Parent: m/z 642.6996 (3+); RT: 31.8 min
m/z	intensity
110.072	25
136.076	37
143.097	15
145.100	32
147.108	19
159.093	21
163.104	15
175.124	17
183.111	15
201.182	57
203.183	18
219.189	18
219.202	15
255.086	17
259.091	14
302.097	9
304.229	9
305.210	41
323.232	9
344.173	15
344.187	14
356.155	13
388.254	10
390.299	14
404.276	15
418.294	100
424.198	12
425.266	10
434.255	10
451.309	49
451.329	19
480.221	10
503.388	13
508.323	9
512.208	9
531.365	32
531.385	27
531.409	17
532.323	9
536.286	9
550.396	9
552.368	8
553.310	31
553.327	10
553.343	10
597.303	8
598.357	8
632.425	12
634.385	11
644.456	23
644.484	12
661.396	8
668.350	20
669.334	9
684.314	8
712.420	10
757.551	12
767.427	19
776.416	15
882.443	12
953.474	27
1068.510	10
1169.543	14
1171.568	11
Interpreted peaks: 110.072 immonium H, 302.097 internal DAD, 390.299 a1, 418.294 b1, 425.266 y3, 503.388 a2, 531.385 b2, 536.286 y5-NH3, 553.327 y5, 644.456 b3, 668.350 y6, 757.551 b4, 767.427 y7, 882.443 y8, 953.474 y9, 1068.510 y10, 1169.543 y11
Peptide: [iTRAQ8plex]-IIILTDADVDGAHIR
Est. probability: 99%
Other contenders: -
Elemental formula: C78[13C]7H144N23[15N]O26 | Monoisotopic mass: 1925.0889 Da | Error: -6.2 ppm | Explained intensity: 31% | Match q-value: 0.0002 | Neutral mass: 1925.077 Da | Residues the ladder does not order: G11-A12, H13-R15

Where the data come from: Source species: Arachis hypogaea. Sample conditions: run type: fraction series; material: shell; extract: high-pH reversed-phase peptide fraction; itraq channels: mixed treatment conditions. Cleavage enzyme: trypsin. MS/MS acquired on TripleTOF 5600.